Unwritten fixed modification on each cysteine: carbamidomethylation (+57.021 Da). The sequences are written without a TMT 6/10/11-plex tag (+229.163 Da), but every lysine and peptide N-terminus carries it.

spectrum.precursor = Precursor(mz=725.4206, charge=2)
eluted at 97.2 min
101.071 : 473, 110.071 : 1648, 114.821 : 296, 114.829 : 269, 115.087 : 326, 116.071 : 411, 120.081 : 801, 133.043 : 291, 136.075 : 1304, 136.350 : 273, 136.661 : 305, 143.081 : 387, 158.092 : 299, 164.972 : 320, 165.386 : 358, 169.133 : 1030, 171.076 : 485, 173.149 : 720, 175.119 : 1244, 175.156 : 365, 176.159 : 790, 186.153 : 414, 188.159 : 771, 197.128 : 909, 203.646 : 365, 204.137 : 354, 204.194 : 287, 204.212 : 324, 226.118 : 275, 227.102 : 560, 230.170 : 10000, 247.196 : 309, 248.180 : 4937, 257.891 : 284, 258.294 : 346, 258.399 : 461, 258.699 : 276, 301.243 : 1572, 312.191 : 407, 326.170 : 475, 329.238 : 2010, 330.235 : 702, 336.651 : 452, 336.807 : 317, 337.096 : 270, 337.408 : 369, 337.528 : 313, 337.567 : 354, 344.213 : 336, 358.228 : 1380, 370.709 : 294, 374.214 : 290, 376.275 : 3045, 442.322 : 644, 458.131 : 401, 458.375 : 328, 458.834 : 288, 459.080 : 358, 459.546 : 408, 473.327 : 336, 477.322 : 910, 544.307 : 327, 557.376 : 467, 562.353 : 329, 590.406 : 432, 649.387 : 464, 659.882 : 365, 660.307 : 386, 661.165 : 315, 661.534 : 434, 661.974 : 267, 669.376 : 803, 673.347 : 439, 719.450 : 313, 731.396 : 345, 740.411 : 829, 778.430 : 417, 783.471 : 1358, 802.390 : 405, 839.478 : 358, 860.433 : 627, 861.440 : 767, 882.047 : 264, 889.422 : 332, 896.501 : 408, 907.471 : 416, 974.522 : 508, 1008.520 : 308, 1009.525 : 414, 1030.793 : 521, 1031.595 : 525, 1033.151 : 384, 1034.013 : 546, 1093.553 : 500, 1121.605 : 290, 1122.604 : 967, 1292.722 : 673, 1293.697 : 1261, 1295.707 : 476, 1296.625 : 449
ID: VLCEELTK (confidence 99%)
Modified residues: only the fixed ones; Chemical formula: C58[13C]8H114N12[15N]2O19S; Intensity explained: 30%; Cleavages seen: 6 of 7; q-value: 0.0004; Protein match: Nucleotide-binding oligomerization domain-containing protein 1 (Nod1, Q8BHB0); Organism: Mus musculus; Order not shown by the fragments: C3-E4
Labelled peaks: 133.043 is imm. C(cam), 230.170 is cleaved tag, 301.243 is a1+, 329.238 is b1+, 376.275 is y1+, 442.322 is b2+, 477.322 is y2+, 590.406 is y3+, 719.450 is y4+, 731.396 is b4+, 860.433 is b5+, 1008.520 is y6+, 1121.605 is y7+
Likely interfering peptide: QWEESWK [z=2] - 544.307 is b2+, 562.353 is y2+, 649.387 is y3+, 673.347 is b3+, 778.430 is y4+, 802.390 is b4+, 889.422 is b5+, 907.471 is y5+, 1093.553 is y6+

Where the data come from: Source organism: Mus musculus. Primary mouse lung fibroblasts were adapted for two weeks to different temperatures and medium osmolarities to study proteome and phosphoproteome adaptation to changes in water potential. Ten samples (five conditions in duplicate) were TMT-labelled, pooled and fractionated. Conditions of this sample: material: primary lung fibroblasts; tmt channels: control, hypoosmotic, hyperosmotic, low temperature, high temperature (duplicates) mixed in one run. Digestion was done with trypsin. The mass spectrometer used was Q Exactive, with HCD as the fragmentation method.